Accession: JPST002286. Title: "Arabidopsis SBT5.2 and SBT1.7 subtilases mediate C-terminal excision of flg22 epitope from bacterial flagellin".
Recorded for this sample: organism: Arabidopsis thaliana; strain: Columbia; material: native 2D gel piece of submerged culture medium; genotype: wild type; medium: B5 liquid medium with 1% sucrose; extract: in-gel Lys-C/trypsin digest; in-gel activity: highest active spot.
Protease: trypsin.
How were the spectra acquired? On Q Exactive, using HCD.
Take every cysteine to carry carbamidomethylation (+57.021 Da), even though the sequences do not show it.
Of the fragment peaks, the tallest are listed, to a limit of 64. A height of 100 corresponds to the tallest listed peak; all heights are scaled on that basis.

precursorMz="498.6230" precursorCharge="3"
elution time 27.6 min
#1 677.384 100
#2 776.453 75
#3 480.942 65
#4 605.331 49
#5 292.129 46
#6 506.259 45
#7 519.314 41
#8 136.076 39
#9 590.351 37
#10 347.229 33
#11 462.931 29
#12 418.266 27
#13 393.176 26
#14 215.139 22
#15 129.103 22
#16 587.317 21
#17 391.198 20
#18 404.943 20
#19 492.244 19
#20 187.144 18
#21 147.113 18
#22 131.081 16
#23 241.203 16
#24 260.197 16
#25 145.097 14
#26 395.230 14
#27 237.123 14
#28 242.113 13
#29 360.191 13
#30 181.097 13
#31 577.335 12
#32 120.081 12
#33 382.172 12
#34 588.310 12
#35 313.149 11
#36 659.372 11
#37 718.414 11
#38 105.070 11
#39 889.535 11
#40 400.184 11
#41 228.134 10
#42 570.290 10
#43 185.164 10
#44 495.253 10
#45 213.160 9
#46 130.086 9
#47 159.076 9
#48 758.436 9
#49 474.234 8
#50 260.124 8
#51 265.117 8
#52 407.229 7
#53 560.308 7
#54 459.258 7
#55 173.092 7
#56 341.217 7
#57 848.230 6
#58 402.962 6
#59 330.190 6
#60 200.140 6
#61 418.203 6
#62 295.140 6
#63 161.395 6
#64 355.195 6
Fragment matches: 129.103 is y1-H2O+, 130.086 is y1-NH3+, 131.081 is SA-CO internal, 136.076 is Imm-Y, 145.097 is AT-CO internal, 147.113 is y1+, 159.076 is SA internal, 173.092 is AT internal, 185.164 is VI-CO internal, 187.144 is a2+, 200.140 is QV-CO internal, 213.160 is VI internal, 215.139 is b2+, 228.134 is QV internal, 237.123 is TY-CO internal, 242.113 is SAT-H2O internal, 260.124 is SAT internal, 260.197 is y2+, 265.117 is TY internal, 292.129 is YQ internal, 330.190 is y7-H2O++, 341.217 is QVI internal, 347.229 is y3+, 360.191 is b3-H2O+, 391.198 is YQV internal, 393.176 is TYQ internal, 418.266 is y4+, 492.244 is TYQV internal, 506.259 is b4+, 519.314 is y5+, 577.335 is a5+, 587.317 is b5-H2O+, 590.351 is y6+, 605.331 is b5+, 659.372 is y7-H2O+, 677.384 is y7+, 718.414 is b6+, 758.436 is y8-H2O+, 776.453 is y8+, 889.535 is y9+
ID: LTYQVIVSATASLK (99%)
Chemical formula: C68H116N16O21
Calculated mass: 1492.8501 Da
Precursor error: -2.0 ppm
Backbone bonds with an ion: 11 of 13
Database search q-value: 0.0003
Measured neutral mass: 1492.847 Da